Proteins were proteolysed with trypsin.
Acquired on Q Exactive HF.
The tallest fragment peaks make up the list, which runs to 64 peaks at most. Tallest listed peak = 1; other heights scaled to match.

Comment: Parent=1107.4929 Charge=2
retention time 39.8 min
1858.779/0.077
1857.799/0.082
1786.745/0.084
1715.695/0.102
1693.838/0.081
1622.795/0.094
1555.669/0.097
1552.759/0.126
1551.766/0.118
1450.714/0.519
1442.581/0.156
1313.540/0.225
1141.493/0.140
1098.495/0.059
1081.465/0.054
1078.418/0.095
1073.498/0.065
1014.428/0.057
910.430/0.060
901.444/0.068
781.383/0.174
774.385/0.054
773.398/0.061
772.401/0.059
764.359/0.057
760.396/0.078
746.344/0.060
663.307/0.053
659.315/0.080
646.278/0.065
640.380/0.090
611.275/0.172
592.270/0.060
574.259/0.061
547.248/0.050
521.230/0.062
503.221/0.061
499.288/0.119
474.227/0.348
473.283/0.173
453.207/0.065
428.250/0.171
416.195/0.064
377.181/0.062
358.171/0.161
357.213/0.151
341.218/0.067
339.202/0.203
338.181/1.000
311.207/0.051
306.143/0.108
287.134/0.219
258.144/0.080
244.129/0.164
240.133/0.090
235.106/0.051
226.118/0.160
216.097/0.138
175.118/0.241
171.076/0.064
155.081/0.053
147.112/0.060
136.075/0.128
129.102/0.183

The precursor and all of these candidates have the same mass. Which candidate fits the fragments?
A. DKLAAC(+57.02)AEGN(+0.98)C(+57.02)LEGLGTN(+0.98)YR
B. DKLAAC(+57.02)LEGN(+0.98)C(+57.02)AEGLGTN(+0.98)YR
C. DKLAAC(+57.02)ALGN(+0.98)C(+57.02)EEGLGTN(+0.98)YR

B fits best. Matched fragment ions of the b and y series: 16 for A, 20 for B and 15 for C.

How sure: high
Matched peaks:
mz,ion
136.075,immonium Y
175.118,y1
226.118,b2-H2O
244.129,b2
338.181,y2
339.202,b3-H2O
357.213,b3
416.195,internal LAAC(+57.02)
428.250,b4
453.207,y3
499.288,b5
611.275,y5
659.315,b6
764.359,y7-NH3
772.401,b7
781.383,y7
901.444,b8
910.430,y8
1073.498,b10
1098.495,parent-H2O++
1141.493,y10
1313.540,y12
1442.581,y13
1555.669,y14
1715.695,y15
1786.745,y16
1858.779,b18-H2O